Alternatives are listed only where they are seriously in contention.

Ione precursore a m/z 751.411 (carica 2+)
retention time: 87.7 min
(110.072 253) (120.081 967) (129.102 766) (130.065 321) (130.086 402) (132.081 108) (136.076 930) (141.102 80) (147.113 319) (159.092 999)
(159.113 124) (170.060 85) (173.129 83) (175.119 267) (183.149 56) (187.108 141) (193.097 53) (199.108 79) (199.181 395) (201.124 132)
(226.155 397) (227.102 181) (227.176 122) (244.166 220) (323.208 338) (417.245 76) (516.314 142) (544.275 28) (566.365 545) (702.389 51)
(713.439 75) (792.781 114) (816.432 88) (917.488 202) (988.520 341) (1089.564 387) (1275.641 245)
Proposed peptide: ILWTATNWVIER
Posterior probability: 99%
Calculated mass: 1500.8089 Da; Matched intensity: 33%; Bonds covered: 9 of 11; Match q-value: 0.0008
Peak assignments:
y1: 175.119
y3: 417.245
y4: 516.314
y5: 702.389
y6: 816.432
y7: 917.488
y8: 988.520
y9: 1089.564
y10: 1275.641
b2: 227.176
a2: 199.181
immonium W: 159.092

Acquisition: organism=Arabidopsis thaliana. Experimental condition: strain: Col-0; material: roots; treatment: naphthyl acetic acid; dose: 5 µM; time: 3 days after treatment (17 days growth); medium: 0.3x Murashige and Skoog, 1% sucrose, liquid; extract: anti-GFP co-immunoprecipitation of crosslinked microsomes. Enzyme: trypsin. The instrument was Q Exactive.